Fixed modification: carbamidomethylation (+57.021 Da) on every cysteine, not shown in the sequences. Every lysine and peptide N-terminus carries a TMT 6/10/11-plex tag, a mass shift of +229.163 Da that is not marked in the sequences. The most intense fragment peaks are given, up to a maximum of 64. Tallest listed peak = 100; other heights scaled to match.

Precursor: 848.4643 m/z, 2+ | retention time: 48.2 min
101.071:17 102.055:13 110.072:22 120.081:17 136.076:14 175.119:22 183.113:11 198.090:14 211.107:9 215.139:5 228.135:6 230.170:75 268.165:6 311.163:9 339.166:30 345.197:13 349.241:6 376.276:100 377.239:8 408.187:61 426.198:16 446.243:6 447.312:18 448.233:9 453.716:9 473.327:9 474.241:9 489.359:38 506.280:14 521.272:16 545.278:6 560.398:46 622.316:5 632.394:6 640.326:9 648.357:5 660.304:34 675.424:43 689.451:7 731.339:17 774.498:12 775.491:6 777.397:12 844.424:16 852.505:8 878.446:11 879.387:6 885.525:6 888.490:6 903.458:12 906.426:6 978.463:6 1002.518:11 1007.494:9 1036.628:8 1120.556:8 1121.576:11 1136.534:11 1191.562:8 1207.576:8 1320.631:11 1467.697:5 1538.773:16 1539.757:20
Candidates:
  DEADALYEALK, 99%
Formula: C70[13C]8H124N14[15N]2O25 | Calculated mass: 1694.9133 Da | Backbone bonds with an ion: 10 of 10 | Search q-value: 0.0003 | Protein match: Apolipoprotein L3 (APOL3, O95236) | Location: 118-128 | Protein's organism: Homo sapiens | Observed mass: 1694.914 Da | Order not fixed by the main ion series: none
Ions assigned: [(376.276, "y1"), (230.170, "cleaved tag"), (560.398, "y3"), (489.359, "y2"), (660.304, "b4"), (731.339, "b5"), (844.424, "b6"), (136.076, "imm. Y"), (345.197, "b1"), (102.055, "imm. E"), (1136.534, "b8"), (474.241, "b2"), (1007.494, "b7"), (1207.576, "b9"), (1036.628, "y7"), (852.505, "y5"), (689.451, "y4"), (446.243, "a2"), (545.278, "b3")]
Probably mixed in: FEAAETLEEAAMR, 2+, precursor 848.92. Ions: y1 175.119, y4 448.233, b2 506.280, b4 648.357, b5 777.397, b6 878.446

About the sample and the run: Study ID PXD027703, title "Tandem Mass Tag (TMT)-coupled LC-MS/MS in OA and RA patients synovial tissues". The biological source of the sample is Homo sapiens. Conditions of this sample: run type: fraction series; material: synovial tissue; mixed groups: rheumatoid arthritis pools and osteoarthritis pools; extract: high pH reversed-phase peptide fraction. Peptides were generated by digestion with trypsin. Acquisition: HCD on Q Exactive.